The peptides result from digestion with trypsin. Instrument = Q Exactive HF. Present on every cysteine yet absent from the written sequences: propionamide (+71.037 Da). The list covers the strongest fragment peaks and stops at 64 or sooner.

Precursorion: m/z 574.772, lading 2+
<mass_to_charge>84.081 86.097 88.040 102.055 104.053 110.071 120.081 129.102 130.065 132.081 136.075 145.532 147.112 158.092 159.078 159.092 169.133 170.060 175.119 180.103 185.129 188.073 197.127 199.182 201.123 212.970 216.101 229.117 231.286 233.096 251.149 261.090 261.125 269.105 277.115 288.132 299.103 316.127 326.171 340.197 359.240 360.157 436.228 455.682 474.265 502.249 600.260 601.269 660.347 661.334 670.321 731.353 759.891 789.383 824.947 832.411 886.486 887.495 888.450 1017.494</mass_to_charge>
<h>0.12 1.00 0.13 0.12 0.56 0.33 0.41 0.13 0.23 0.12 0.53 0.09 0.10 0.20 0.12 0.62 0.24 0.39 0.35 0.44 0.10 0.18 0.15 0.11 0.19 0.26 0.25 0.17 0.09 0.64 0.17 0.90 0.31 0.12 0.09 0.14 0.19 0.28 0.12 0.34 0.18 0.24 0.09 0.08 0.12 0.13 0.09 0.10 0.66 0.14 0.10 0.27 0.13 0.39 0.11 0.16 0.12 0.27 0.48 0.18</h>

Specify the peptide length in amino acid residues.
Its length is 9 residues.

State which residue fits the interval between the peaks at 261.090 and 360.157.
A residue mass of 99.068, that of valine (V), matches the observed gap of 99.067.

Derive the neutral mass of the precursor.
1147.529 Da, found by subtracting 1.00728 from the m/z and multiplying the difference by 2.

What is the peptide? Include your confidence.
MEVEWDALR (almost certain)

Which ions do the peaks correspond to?
86.097: L/I immonium
261.090: b2
660.347: y5
233.096: a2
159.092: W immonium
104.053: M immonium
888.450: y7
789.383: y6
175.119: y1
316.127: internal EW
360.157: b3
158.092: y1-NH3
201.123: internal EV-CO
359.240: y3
1017.494: y8
229.117: internal EV
288.132: internal EW-CO
88.040: D immonium
474.265: y4
102.055: E immonium
185.129: internal AL

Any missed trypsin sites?
No.

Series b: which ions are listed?
b2 and b3.

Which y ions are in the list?
y1, y3, y4, y5, y6, y7 and y8.